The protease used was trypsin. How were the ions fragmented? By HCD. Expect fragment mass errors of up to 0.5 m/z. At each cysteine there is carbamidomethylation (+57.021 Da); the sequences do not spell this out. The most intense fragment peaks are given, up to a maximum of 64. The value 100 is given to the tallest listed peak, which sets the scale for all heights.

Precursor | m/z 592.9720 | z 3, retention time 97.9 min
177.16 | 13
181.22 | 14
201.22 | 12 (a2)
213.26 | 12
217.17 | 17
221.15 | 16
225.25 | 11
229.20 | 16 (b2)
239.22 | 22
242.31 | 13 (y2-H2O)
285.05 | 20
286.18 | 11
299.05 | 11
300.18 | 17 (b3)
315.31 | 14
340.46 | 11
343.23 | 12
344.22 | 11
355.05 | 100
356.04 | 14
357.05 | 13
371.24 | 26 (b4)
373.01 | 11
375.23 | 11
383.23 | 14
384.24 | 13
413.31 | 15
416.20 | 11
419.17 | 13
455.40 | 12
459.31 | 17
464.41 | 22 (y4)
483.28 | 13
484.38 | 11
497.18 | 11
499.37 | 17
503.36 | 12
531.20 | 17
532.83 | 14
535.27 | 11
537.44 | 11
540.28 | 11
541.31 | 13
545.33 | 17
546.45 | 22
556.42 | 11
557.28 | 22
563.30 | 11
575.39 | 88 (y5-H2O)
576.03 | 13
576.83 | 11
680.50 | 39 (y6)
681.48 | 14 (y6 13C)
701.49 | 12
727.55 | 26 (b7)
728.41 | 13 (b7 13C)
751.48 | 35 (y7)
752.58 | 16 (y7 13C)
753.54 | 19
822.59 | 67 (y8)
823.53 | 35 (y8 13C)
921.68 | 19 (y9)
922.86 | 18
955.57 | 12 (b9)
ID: LDAALQDEVAASEGFLK, 99%
PTMs: none | Monoisotopic mass: 1775.8941 Da | Mass error: +0.0 ppm | Matched intensity: 39% | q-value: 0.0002